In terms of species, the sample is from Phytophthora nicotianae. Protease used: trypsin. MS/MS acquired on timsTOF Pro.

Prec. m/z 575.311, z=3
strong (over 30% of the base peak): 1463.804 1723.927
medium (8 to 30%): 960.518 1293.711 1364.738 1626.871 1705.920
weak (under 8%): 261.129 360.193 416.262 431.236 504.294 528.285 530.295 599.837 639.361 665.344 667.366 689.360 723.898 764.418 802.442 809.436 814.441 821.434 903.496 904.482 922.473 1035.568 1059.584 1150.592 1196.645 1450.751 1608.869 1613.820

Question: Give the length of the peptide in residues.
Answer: 16 residues long.

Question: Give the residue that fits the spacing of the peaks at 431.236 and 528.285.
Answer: Spacing 97.049 -> proline (P), residue mass 97.053.

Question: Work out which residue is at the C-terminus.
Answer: Residue: arginine (R).

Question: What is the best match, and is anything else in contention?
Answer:
1. PYVAPHVGTIDSALQR, 99%

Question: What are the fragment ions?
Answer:
416.262: y3
689.360: y6
802.442: y7
903.496: y8
960.518: y9
1059.584: y10
530.295: y10²⁺
1196.645: y11
1293.711: y12
1364.738: y13
1463.804: y14
1626.871: y15
261.129: b2
360.193: b3
431.236: b4
528.285: b5
665.344: b6
764.418: b7
821.434: b8
922.473: b9
1035.568: b10
1150.592: b11
723.898: y14-NH3²⁺
1608.869: y15-H2O
904.482: b9-H2O
1723.927: parent